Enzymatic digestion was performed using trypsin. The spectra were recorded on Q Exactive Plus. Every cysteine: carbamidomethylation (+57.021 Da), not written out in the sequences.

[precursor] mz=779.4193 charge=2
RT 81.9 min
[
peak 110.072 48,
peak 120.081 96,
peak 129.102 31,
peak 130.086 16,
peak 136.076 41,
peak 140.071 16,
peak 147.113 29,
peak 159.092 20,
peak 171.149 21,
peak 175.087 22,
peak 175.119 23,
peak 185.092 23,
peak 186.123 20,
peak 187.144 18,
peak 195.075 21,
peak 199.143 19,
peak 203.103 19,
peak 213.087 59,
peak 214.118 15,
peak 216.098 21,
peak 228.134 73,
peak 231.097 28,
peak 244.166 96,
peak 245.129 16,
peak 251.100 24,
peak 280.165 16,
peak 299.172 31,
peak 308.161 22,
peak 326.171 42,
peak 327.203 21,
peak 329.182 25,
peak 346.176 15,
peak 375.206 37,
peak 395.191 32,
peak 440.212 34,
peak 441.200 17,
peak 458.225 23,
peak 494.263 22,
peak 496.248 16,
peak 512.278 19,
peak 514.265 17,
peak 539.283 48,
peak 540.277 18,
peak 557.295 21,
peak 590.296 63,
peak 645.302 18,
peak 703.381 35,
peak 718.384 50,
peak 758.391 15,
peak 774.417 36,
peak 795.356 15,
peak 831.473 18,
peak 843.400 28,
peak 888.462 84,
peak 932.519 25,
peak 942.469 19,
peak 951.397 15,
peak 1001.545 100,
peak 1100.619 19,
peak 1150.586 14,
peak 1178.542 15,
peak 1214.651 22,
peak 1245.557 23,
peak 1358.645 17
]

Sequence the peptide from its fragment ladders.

For precursor m/z 779.4193 and charge 2+: neutral mass 1556.824 Da.

Take water plus a proton (19.018) as the start and read the y series from the C-terminus:
y1 147.113: +128.095 = K
y2 244.166: +97.053 = P
y3 375.206: +131.040 = M
y5 590.296: +215.090 = possibly N + T, or Q + S
y6 703.381: +113.085 = L/I
y7 774.417: +71.036 = A
y8 888.462: +114.045 = N
y9 1001.545: +113.083 = L/I
y10 1100.619: +99.074 = V
y11 1214.651: +114.032 = N
MH+ minus the last y ion: 343.18 = a gap (residues unknown)

b series, read from the N-terminus, starting from a proton (1.007):
b2 231.097: +230.090 = possibly E + T, or M + V
b4 458.225: +227.128 = possibly A + R, or L/I + N, or Q + V
b5 557.295: +99.070 = V

From b 231.097, y 1214.651 and the neutral mass: 113.09 = L/I

That gives (230.090 Da)LNVLNAL(215.090 Da)MPK; these steps do not settle the rest. Each L may be isoleucine.

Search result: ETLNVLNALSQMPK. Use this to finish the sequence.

230.090 = ET (calculated 230.090)
215.090 = SQ (calculated 215.091)
The whole peptide comes to 1556.823 Da, against 1556.824 measured.

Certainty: confident
Peak identities: 129.102 (y1-H2O+), 130.086 (y1-NH3+), 147.113 (y1+), 186.123 (int. NV-CO), 203.103 (a2+), 213.087 (b2-H2O+), 214.118 (int. NV), 216.098 (int. SQ), 228.134 (int. LN), 231.097 (b2+), 244.166 (y2+), 299.172 (int. LNA), 326.171 (b3-H2O+), 327.203 (int. LNV), 329.182 (int. TLN), 375.206 (y3+), 440.212 (b4-H2O+), 441.200 (b4-NH3+), 458.225 (b4+), 539.283 (b5-H2O+), 557.295 (b5+), 590.296 (y5+), 703.381 (y6+), 774.417 (y7+), 888.462 (y8+), 1001.545 (y9+), 1100.619 (y10+), 1214.651 (y11+)